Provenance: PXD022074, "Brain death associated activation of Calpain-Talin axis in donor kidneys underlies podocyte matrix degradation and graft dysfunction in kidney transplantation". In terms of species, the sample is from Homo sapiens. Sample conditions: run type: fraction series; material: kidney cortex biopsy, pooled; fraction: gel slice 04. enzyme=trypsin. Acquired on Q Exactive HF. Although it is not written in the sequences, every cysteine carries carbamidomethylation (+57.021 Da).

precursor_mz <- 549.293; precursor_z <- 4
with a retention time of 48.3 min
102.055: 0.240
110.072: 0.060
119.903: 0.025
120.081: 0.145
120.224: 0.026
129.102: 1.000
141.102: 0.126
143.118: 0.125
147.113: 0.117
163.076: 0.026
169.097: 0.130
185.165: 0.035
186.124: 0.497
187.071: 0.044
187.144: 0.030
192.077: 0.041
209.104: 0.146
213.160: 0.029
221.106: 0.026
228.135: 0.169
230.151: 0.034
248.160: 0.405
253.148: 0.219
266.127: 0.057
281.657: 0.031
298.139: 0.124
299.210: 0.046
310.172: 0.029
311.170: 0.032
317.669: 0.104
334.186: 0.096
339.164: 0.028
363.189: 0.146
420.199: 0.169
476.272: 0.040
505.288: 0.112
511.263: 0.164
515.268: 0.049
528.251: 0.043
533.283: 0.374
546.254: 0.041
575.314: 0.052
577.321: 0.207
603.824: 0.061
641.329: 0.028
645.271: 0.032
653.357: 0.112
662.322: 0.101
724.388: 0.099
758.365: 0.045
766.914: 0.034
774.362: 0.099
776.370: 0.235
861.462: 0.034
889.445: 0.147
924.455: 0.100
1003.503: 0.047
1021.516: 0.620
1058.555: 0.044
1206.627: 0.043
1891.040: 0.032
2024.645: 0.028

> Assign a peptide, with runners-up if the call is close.
AHGPGLEGGLVGKPAEFTIDTK (high)

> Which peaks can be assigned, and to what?
mz,ion
147.113,y1 +K
248.160,y2 +T
363.189,y3 +D
476.272,y4 +I
577.321,y5 +T
724.388,y6 +F
1021.516,y9 +PAE
511.263,y9++
575.314,y10++ +K
1206.627,y11 +G
603.824,y11++
653.357,y12++ +V
766.914,y15++ +GGL
209.104,b2 +AH
266.127,b3 +G
420.199,b5 +PG
533.283,b6 +L
662.322,b7 +E
776.370,b9 +GG
889.445,b10 +L
129.102,y1-H2O
230.151,y2-H2O
1003.503,y9-H2O
515.268,b6-H2O
758.365,b9-H2O
505.288,a6
861.462,a10
141.102,int(PA-CO)
169.097,int(PA)
185.165,int(LV-CO)
186.124,int(GK)
187.071,int(EG)
213.160,int(LV)
228.135,int(GGL)
298.139,int(PAE)
546.254,int(PAEFT)
102.055,imm(E)
110.072,imm(H)
120.081,imm(F)

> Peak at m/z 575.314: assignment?
m/z 575.314 represents y10++, namely the last 10 residues (KPAEFTIDTK), charge 2+.